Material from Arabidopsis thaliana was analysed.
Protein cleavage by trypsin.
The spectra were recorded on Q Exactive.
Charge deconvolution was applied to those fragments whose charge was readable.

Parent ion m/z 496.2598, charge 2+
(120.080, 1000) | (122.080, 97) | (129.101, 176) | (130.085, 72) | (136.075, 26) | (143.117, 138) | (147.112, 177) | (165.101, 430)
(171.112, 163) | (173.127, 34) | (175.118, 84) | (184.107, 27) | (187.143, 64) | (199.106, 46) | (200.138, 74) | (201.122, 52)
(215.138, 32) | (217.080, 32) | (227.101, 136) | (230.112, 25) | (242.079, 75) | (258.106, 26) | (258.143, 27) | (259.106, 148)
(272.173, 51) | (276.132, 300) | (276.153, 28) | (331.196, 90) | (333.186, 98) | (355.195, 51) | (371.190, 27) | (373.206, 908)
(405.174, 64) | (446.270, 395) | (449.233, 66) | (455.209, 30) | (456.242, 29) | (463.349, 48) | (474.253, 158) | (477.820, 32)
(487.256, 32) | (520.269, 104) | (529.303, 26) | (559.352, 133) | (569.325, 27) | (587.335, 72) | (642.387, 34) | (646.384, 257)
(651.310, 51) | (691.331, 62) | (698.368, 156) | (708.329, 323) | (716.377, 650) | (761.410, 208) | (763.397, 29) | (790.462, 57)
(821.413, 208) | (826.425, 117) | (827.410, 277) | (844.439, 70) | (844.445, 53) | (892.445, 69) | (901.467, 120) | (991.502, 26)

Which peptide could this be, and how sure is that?
FQELTPEK
Confidence in the match: 99%

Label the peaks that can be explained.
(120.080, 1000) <imm. F> | (122.080, 97) <?> | (129.101, 176) <y1-H2O> | (130.085, 72) <y1-NH3> | (136.075, 26) <?> | (143.117, 138) <?> | (147.112, 177) <y1> | (165.101, 430) <?>
(171.112, 163) <int. TP-CO> | (173.127, 34) <?> | (175.118, 84) <?> | (184.107, 27) <?> | (187.143, 64) <int. LT-CO> | (199.106, 46) <int. TP> | (200.138, 74) <?> | (201.122, 52) <?>
(215.138, 32) <int. LT> | (217.080, 32) <?> | (227.101, 136) <int. PE> | (230.112, 25) <int. QE-CO> | (242.079, 75) <?> | (258.106, 26) <int. QE> | (258.143, 27) <y2-H2O> | (259.106, 148) <b2-NH3>
(272.173, 51) <?> | (276.132, 300) <b2> | (276.153, 28) <y2> | (331.196, 90) <?> | (333.186, 98) <?> | (355.195, 51) <y3-H2O> | (371.190, 27) <int. QEL> | (373.206, 908) <y3>
(405.174, 64) <b3> | (446.270, 395) <?> | (449.233, 66) <?> | (455.209, 30) <?> | (456.242, 29) <y4-H2O> | (463.349, 48) <?> | (474.253, 158) <y4> | (477.820, 32) <?>
(487.256, 32) <?> | (520.269, 104) <?> | (529.303, 26) <?> | (559.352, 133) <?> | (569.325, 27) <y5-H2O> | (587.335, 72) <y5> | (642.387, 34) <?> | (646.384, 257) <?>
(651.310, 51) <?> | (691.331, 62) <?> | (698.368, 156) <y6-H2O> | (708.329, 323) <?> | (716.377, 650) <y6> | (761.410, 208) <?> | (763.397, 29) <?> | (790.462, 57) <?>
(821.413, 208) <?> | (826.425, 117) <y7-H2O> | (827.410, 277) <y7-NH3> | (844.439, 70) <y7> | (844.445, 53) <?> | (892.445, 69) <?> | (901.467, 120) <?> | (991.502, 26) <precursor>